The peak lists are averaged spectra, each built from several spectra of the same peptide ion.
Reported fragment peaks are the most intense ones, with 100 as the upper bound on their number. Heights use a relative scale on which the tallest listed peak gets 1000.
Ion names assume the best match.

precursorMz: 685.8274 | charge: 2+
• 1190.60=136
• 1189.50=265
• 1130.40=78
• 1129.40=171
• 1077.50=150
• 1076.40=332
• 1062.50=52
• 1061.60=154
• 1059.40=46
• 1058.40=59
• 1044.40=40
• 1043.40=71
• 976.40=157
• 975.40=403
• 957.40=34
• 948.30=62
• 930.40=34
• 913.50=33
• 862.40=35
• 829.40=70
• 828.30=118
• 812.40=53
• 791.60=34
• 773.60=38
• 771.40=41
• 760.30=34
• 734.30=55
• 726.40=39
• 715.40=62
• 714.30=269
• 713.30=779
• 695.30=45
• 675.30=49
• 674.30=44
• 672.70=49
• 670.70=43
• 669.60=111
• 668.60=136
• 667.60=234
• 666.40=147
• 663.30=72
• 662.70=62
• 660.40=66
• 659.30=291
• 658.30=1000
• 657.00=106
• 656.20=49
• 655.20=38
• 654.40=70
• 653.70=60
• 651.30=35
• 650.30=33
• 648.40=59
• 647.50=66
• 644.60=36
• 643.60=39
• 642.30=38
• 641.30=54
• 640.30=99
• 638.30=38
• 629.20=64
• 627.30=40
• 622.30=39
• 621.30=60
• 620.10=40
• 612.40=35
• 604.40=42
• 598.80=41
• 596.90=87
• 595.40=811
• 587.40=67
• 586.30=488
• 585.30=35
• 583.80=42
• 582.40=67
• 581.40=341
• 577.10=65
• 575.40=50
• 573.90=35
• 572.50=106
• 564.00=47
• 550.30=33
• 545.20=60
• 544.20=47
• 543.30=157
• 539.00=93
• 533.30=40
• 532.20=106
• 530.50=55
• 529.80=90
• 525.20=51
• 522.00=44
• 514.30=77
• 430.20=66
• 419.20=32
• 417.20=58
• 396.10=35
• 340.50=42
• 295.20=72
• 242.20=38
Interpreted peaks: 658.30: b6, 595.40: b11++, 713.30: y6, 975.40: b9, 1076.40: b10, 659.30: b6 M+1, 714.30: y6 M+1, 1189.50: b11, 1129.40: y10, 543.30: b5, 976.40: b9 M+1, 1077.50: b10 M+1, 1190.60: b11 M+1, 828.30: y7, 640.30: b6-H2O, 1130.40: y10 M+1, 295.20: y2, 829.40: y7 M+1, 1058.40: b10-H2O, 812.40: b8, 525.20: b5-H2O, 544.20: b5 M+1, 695.30: y6-H2O, 242.20: b2
Candidate peptides:
* LKDGEDPGYTLY - 99%
Modified residues: none
Molecular formula: C62H91N13O22
Theoretical neutral mass: 1369.6402 Da
Bonds covered: 7 of 11
Order not fixed by the main ion series: L1-K2, D3-E5, P7-G8

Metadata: Organism: Escherichia coli. The peptide ions were fragmented by CID. MS2 resolution: low (0.5 m/z tolerance).